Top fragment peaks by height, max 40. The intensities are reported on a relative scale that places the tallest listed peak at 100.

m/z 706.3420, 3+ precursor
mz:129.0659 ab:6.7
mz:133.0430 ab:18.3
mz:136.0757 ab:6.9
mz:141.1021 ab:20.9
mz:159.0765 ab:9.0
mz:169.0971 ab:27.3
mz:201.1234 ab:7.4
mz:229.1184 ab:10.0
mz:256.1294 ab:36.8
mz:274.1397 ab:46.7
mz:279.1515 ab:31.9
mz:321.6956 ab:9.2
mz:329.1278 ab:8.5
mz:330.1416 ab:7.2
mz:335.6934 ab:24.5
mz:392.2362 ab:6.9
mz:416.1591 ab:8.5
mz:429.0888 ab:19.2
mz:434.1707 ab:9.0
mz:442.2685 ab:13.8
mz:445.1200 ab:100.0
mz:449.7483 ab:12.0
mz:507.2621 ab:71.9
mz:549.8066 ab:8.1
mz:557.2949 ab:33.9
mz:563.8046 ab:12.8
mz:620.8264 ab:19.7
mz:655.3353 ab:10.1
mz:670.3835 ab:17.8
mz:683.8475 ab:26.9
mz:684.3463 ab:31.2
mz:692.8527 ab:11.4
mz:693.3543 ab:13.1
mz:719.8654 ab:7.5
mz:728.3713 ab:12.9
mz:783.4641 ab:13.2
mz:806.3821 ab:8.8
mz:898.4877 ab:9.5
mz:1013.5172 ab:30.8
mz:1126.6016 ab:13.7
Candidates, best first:
1) (+304.21)-HDIIDDINSGAVEC(+57.02)PAS	confident, 99%
Molecular formula: C81[13C]7H141N24[15N]O33S
Calculated monoisotopic mass: 2116.0050 Da
Matched intensity: 80%
Measured neutral mass: 2116.004 Da
Residues whose order the peaks leave open: S9-G10, V12-E13, P15-S17
Fragment matches: 129.0659 = int(GA) | 133.0430 = Imm-C(cam) | 141.1021 = int(PA-CO) | 159.0765 = y2-H2O | 169.0971 = int(PA) | 201.1234 = int(DI-CO) | 229.1184 = int(DI) | 256.1294 = y3-H2O | 274.1397 = y3 | 279.1515 = b2++ | 329.1278 = int(C(+57.02)PA) | 330.1416 = int(NSGA) | 335.6934 = b3++ | 392.2362 = b4++ | 416.1591 = y4-H2O | 434.1707 = y4 | 442.2685 = b1 | 449.7483 = b5++ | 507.2621 = b6++ | 557.2949 = b2 | 563.8046 = b7++ | 620.8264 = b8++ | 655.3353 = b9-H2O++ | 670.3835 = b3 | 683.8475 = b10-H2O++ | 684.3463 = b10-NH3++ | 692.8527 = b10++ | 693.3543 = b10++ isotope | 728.3713 = b11++ | 783.4641 = b4 | 898.4877 = b5 | 1013.5172 = b6 | 1126.6016 = b7

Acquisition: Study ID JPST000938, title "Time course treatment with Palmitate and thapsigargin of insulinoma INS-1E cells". The sample is from Rattus rattus. Recorded for this sample: material: INS-1E insulinoma cells; strain: INS-1E. Enzyme: trypsin. Run on LTQ Orbitrap Velos, fragmented with HCD.